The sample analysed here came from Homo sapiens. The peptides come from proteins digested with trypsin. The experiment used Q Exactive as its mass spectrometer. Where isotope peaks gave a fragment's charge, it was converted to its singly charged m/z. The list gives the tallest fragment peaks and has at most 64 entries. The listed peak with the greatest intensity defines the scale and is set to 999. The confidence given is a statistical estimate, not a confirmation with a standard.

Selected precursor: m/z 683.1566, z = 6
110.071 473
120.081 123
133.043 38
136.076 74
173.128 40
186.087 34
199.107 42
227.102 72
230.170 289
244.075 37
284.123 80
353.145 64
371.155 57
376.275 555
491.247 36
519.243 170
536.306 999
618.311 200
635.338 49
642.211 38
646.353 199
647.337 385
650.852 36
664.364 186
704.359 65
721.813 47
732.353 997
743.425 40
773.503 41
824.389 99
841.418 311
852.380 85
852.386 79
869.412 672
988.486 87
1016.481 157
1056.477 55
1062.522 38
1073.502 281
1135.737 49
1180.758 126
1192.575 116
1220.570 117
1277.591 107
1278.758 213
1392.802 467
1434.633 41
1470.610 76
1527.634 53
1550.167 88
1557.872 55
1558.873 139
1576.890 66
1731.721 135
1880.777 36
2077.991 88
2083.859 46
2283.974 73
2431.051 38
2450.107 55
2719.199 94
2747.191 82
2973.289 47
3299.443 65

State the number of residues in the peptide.
Residue count: 29.

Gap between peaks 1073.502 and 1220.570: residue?
Here the gap is 147.068, a match for phenylalanine (F) with its residue mass of 147.068.

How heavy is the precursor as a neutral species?
From (m/z − 1.00728) × 6 we get 4092.896 Da.

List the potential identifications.
  [TMT6plex]-C[Carbamidomethyl]EVNHFGFGPEGC[Carbamidomethyl]K[TMT6plex]PC[Carbamidomethyl]DC[Carbamidomethyl]HPEGSLSLQC[Carbamidomethyl]K[TMT6plex] (prob. 99%)

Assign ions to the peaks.
y(1) at 376.275, y(2) at 536.306, y(3) at 664.364, b(2) at 519.243, b(3) at 618.311, b(4) at 732.353, b(5) at 869.412, b(6) at 1016.481, b(7) at 1073.502, b(8) at 1220.570, b(9) at 1277.591, b(14) at 2077.991, b(17) at 2450.107, b(19) at 2747.191, b(21) at 2973.289, y(3)-H2O at 646.353, y(3)-NH3 at 647.337, b(5)-NH3 at 852.386, b(7)-NH3 at 1056.477, b(23)-H2O 2+ at 1550.167, b(25)-H2O at 3299.443, a(2) at 491.247, a(4) at 704.359, a(5) at 841.418, a(6) at 988.486, a(8) at 1192.575, a(19) at 2719.199, internal PE-CO at 199.107, internal PE at 227.102, internal GPE at 284.123, internal PEGS at 371.155, immonium H at 110.071, immonium F at 120.081, immonium C(cam) at 133.043, cleaved tag at 230.170

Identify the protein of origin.
Laminin subunit gamma-1 (LAMC1, P11047), residues 968 to 996.

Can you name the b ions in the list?
b2, b3, b4, b5, b6, b7, b8, b9, b14, b17, b19 and b21.